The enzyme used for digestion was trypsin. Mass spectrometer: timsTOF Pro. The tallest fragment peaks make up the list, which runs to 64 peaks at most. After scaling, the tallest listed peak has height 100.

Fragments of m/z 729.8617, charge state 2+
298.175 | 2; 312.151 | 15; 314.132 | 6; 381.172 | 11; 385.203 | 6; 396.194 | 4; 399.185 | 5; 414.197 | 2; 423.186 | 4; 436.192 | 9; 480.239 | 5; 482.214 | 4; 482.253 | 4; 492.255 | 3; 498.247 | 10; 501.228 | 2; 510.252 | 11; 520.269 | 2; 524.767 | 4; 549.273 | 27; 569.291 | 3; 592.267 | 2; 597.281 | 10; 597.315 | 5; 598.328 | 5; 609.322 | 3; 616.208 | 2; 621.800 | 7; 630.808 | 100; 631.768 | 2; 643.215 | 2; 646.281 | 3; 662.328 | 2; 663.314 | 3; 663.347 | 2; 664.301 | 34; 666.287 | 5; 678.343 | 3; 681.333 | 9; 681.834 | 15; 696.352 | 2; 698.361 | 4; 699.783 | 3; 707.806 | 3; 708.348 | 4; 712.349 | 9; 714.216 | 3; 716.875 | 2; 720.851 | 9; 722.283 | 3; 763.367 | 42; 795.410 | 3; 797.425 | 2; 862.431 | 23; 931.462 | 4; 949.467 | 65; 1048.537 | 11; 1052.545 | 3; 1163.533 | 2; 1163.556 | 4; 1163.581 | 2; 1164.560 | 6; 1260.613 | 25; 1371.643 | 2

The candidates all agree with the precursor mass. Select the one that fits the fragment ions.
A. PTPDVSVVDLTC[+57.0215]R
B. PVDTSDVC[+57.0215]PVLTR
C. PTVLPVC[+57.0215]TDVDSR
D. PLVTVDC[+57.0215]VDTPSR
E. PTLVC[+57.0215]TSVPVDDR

PTPDVSVVDLTC[+57.0215]R, candidate A. Matched b and y ions stand at 15 for A, 2 for B, 4 for C, 1 for D and 3 for E.

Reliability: almost certain
Fragment annotation:
| m/z | ion |
|---|---|
| 436.192 | y3 |
| 549.273 | y4 |
| 664.301 | y5 |
| 763.367 | y6 |
| 862.431 | y7 |
| 949.467 | y8 |
| 1048.537 | y9 |
| 524.767 | y9²⁺ |
| 1163.556 | y10 |
| 1260.613 | y11 |
| 630.808 | y11²⁺ |
| 681.333 | y12²⁺ |
| 510.252 | b5 |
| 597.281 | b6 |
| 696.352 | b7 |
| 795.410 | b8 |
| 646.281 | y5-H2O |
| 931.462 | y8-H2O |
| 621.800 | y11-H2O²⁺ |
| 678.343 | b7-H2O |
| 482.253 | a5 |
| 720.851 | parent-H2O²⁺ |
| 312.151 | int(PDV) |
| 314.132 | int(TPD) |
| 399.185 | int(PDVS) |
| 498.247 | int(PDVSV) |
| 597.315 | int(PDVSVV) |
| 681.834 | y12²⁺ isotope |